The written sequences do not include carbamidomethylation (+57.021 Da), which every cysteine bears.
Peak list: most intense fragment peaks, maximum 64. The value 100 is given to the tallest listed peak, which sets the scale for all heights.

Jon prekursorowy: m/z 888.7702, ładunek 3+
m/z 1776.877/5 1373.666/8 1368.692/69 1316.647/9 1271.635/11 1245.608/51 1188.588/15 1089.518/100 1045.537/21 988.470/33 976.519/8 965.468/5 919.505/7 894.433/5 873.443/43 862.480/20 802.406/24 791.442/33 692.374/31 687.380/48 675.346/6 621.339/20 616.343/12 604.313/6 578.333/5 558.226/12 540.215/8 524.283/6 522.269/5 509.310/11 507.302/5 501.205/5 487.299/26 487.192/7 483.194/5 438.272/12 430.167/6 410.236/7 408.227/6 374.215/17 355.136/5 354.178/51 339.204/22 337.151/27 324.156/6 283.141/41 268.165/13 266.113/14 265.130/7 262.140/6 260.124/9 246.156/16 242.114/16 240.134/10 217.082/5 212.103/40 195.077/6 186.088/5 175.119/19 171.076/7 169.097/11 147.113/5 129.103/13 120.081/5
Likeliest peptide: NPAAPAVAVAGGSGGGGGAGVTDADAELQAR
P(correct): 99%
Could also be: nothing close
PTMs: none; Formula: C109H178N36O42; Calculated mass: 2663.2899 Da; Precursor mass error: -0.4 ppm; Bond coverage: 24 of 30; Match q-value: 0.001; From protein: Charged multivesicular body protein 2a (LOC118271260, A0A2H1WXL2); Location: 195-225; Protein's organism: Spodoptera frugiperda; Stretches of unproven order: N1-P2, P5-A6, S13-G17
Marked peaks: {"169.097": "int PA", "175.119": "y1", "186.088": "int AGG", "195.077": "b2-NH3", "212.103": "b2", "217.082": "int TD", "240.134": "int PAA", "246.156": "y2", "265.130": "b3-H2O", "266.113": "b3-NH3", "268.165": "int PAV", "283.141": "b3", "337.151": "b4-NH3", "339.204": "int APAV", "354.178": "b4", "374.215": "y3", "408.227": "int PAAPA", "438.272": "int PAVAV", "487.299": "y4", "509.310": "int PAVAVA", "522.269": "b6", "604.313": "b7-NH3", "616.343": "y5", "621.339": "b7", "675.346": "b8-NH3", "687.380": "y6", "692.374": "b8", "791.442": "b9", "802.406": "y7", "862.480": "b10", "873.443": "y8", "919.505": "b11", "976.519": "b12", "988.470": "y9", "1045.537": "b13-H2O", "1089.518": "y10", "1188.588": "y11", "1245.608": "y12", "1316.647": "y13", "1373.666": "y14"}

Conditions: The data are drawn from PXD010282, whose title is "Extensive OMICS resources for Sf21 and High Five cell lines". Species listed for the study: Spodoptera frugiperda and Trichoplusia ni. The digestion used trypsin. Fragment peaks have been charge-reduced to 1+ wherever their charge could be determined.